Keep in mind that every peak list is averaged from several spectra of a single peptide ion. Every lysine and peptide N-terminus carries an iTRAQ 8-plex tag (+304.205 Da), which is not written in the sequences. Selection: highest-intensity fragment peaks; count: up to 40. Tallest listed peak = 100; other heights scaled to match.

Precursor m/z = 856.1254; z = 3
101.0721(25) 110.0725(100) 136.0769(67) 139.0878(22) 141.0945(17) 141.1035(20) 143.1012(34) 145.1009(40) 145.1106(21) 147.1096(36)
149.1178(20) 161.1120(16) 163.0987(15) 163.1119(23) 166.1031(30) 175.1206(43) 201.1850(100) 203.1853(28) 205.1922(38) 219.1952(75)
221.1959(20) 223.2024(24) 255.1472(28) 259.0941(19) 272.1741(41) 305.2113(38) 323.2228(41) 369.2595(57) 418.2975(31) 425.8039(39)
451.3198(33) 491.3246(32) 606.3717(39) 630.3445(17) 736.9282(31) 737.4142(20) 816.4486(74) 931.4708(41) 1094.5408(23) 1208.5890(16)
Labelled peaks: y7 = 816.4486, Y immonium = 136.0769, b1^2+ = 369.2595, y1 = 175.1206, y8 = 931.4708, y2 = 272.1741, b2^2+ = 425.8039, b5^2+ = 606.3717, intact tag = 305.2113, b3^2+ = 491.3246, b7^2+ = 736.9282, y2-NH3 = 255.1472, Q immonium = 101.0721, y9 = 1094.5408, y5 = 630.3445, y10 = 1208.5890
Candidate: KLMTEFNYN[Deamidated]SVMQVPR
Certainty: 0.99
Chemical formula: C100[13C]14H184N28[15N]2O32S2; Monoisotopic mass: 2565.3545 Da; Bonds covered: 11 of 15; Organism: Escherichia coli; Order not fixed by the main ion series: T4-E5, S10-V11, M12-V14

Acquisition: Species: Escherichia coli. For these spectra the fragmentation method was HCD.